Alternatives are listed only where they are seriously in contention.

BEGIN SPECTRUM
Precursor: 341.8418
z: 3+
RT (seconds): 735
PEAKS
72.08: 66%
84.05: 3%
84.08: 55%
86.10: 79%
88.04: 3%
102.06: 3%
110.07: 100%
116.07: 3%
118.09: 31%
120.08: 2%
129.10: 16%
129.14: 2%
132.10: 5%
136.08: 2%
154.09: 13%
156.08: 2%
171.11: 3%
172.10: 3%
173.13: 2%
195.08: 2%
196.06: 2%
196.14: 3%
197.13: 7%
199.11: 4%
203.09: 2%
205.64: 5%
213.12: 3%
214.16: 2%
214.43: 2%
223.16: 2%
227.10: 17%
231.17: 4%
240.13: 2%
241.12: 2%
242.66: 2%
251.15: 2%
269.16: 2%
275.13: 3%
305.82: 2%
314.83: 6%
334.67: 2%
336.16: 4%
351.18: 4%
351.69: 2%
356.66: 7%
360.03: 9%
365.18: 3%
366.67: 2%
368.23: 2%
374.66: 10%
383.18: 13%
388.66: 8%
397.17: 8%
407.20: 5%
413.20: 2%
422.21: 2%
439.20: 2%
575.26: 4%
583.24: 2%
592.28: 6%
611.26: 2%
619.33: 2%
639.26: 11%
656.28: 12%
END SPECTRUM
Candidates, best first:
1. KEM[Oxidation]GGHHIV 0.98
Modifications: oxidation on M3 | Chemical formula: C43H70N14O13S | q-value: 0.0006 | Protein: Hypoxanthine-guanine phosphoribosyltransferase (HPRT1, P00492) | Species: Homo sapiens | Neutral mass: 1022.504 Da
Fragment ions: {"72.08": "Imm-V", "84.05": "Imm-E-H2O", "84.08": "Imm-K-NH3", "86.10": "Imm-L/I", "102.06": "Imm-E", "110.07": "Imm-H", "118.09": "y1", "203.09": "b3²⁺", "223.16": "HI-CO internal", "231.17": "y2", "240.13": "b2-H2O", "241.12": "b2-NH3", "251.15": "HI internal", "275.13": "HH internal", "336.16": "parent-NH3³⁺", "368.23": "y3", "388.66": "b7-NH3²⁺", "397.17": "b7²⁺", "439.20": "y8-H2O²⁺", "592.28": "b6-CH4SO", "619.33": "y6", "639.26": "b6-NH3", "656.28": "b6"}

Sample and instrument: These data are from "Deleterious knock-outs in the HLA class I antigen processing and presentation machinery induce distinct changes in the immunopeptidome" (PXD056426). Species: Homo sapiens. Recorded for this sample: strain: HAP1; material: cultured cells; extract: HLA class I immunopeptides (W6/32 immunoprecipitation). No enzymatic digestion preceded the measurement of these peptides. Mass spectrometer Q Exactive HF, fragmentation HCD.